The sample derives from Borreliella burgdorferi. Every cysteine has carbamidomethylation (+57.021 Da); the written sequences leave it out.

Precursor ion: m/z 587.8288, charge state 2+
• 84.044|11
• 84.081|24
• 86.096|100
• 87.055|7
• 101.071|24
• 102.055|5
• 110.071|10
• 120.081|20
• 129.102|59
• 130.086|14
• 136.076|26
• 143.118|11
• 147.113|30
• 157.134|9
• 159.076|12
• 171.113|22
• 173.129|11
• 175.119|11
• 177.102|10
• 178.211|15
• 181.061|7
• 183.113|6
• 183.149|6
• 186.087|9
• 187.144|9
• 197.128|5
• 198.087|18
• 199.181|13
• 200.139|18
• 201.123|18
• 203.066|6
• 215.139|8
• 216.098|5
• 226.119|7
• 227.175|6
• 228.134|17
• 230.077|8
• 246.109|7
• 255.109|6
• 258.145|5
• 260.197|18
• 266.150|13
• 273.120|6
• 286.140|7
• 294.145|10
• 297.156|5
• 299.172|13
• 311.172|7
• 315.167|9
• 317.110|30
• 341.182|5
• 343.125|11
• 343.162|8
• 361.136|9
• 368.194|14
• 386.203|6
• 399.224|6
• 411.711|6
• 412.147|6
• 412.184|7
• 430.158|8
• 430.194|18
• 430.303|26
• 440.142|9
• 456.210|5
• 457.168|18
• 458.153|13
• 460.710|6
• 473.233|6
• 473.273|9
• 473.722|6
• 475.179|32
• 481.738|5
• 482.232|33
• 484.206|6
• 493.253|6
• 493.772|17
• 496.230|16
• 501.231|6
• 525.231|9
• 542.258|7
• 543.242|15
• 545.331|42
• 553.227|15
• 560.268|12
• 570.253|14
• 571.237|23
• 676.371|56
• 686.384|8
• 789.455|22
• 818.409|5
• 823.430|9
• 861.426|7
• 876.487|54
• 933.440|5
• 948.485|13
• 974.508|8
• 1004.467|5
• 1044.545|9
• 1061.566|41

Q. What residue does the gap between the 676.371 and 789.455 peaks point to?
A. The step is 113.084; leucine or isoleucine (L/I) has residue mass 113.084 and matches it.

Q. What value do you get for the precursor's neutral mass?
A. 1173.643 Da = 2 × (m/z − 1.00728).

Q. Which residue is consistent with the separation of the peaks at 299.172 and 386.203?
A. A residue mass of 87.032, that of serine (S), matches the observed gap of 87.031.

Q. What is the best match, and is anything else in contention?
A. IGQSIMN[+0.9840]GIIK [99%]

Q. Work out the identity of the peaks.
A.
- 84.044: imm(Q-NH3)
- 84.081: imm(K-NH3)
- 86.096: imm(L/I)
- 101.071: imm(Q)
- 129.102: y1-H2O
- 130.086: y1-NH3
- 143.118: a2
- 147.113: y1
- 171.113: b2
- 255.109: internal GQS-H2O
- 260.197: y2
- 273.120: internal GQS
- 286.140: internal N[+0.9840]GI
- 299.172: b3
- 368.194: b4-H2O
- 386.203: b4
- 399.224: internal N[+0.9840]GII
- 430.303: y4
- 493.772: y9-H2O++
- 545.331: y5
- 676.371: y6
- 789.455: y7
- 876.487: y8
- 1044.545: y10-NH3
- 1061.566: y10

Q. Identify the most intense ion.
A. That peak, m/z 86.096, is imm(L/I): the immonium ion of leucine or isoleucine.

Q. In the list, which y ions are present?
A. y1, y2, y4, y5, y6, y7, y8 and y10.

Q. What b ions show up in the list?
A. b2, b3 and b4.